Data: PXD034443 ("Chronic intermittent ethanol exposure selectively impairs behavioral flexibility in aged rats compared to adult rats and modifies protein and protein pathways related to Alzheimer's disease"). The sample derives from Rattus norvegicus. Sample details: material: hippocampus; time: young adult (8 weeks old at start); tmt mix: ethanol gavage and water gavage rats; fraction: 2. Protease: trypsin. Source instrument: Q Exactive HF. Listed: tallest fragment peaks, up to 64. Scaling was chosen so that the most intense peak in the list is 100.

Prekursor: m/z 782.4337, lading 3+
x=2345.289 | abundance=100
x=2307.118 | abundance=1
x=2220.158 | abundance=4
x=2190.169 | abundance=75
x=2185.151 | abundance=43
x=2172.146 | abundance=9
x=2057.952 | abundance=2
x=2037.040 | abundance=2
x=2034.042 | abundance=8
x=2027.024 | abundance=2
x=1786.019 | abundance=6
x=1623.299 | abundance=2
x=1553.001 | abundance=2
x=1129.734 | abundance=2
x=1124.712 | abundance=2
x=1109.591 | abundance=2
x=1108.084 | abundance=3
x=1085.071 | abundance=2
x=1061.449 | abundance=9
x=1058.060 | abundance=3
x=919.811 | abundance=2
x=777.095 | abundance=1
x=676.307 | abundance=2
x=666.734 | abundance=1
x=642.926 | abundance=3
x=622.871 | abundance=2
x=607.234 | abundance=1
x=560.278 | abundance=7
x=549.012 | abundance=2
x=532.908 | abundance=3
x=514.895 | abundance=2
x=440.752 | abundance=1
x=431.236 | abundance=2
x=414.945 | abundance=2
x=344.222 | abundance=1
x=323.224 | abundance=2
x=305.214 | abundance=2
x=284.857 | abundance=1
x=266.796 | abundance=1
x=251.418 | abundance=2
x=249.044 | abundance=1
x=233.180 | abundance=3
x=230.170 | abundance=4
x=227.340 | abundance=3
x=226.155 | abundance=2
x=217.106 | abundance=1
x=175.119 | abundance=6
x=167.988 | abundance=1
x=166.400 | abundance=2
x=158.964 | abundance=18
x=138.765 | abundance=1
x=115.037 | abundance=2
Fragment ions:
mz,ion
175.119,y1 +R
431.236,y3 +QQ
560.278,y4 +E
1061.449,y8
642.926,b3(2+) +(+304.21)-K(+304.21)K(+304.21)D
1786.019,b7
2345.289,prec
305.214,intact tag
Putative peptide: (+304.21)-K(+304.21)K(+304.21)DQEEDEQQR (0.90)
Mods: a TMTpro tag on the N-terminus, a TMTpro tag on K1 and a TMTpro tag on K2
Formula: C80[13C]21H168N22[15N]6O34
Calculated mass: 2344.2804 Da
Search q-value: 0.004
Source protein: Rab GTPase-binding effector protein 1 (Rabep1, O35550)
Protein positions: 318-328
Order taken from the database: K1-D3, Q4-D7